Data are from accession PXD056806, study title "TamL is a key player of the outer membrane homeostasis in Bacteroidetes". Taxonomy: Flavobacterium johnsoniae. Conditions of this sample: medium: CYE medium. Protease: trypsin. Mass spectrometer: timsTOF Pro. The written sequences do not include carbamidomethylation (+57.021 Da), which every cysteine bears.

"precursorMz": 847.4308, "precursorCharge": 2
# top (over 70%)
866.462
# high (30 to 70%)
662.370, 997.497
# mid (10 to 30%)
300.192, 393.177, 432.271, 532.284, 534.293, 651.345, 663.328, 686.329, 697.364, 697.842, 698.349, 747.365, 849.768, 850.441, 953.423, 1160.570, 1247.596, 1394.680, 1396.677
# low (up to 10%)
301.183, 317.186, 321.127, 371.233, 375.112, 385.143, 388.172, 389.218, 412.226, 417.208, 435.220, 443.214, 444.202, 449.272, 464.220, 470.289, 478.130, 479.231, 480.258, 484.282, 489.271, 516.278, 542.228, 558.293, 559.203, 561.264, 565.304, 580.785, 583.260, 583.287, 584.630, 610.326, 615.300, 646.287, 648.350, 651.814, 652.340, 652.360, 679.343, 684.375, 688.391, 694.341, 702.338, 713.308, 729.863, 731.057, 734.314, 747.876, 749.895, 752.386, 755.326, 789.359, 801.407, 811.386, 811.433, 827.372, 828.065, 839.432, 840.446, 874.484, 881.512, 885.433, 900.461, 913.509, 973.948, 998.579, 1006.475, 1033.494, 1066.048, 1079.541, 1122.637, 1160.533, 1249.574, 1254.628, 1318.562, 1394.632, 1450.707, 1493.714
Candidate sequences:
1. SLVFSYMGFETSVVK 99%
PTMs: none | Elemental formula: C79H120N16O23S | Monoisotopic mass: 1692.8433 Da | Intensity explained: 38% | Protein match: SusC-like TonB-dependent receptor (Fjoh_4814, A5FAF5) | Residues: 68-82 | Species: Flavobacterium johnsoniae
Matched peaks:
662.370,y6
866.462,y8
997.497,y9
1160.570,y10
580.785,y10(2+)
1247.596,y11
1394.680,y12
697.842,y12(2+)
1493.714,y13
747.365,y13(2+)
300.192,b3
534.293,b5
697.364,b6
885.433,b8
615.300,y11-18(2+)
516.278,b5-18
679.343,b6-18
698.349,y12(2+) M+1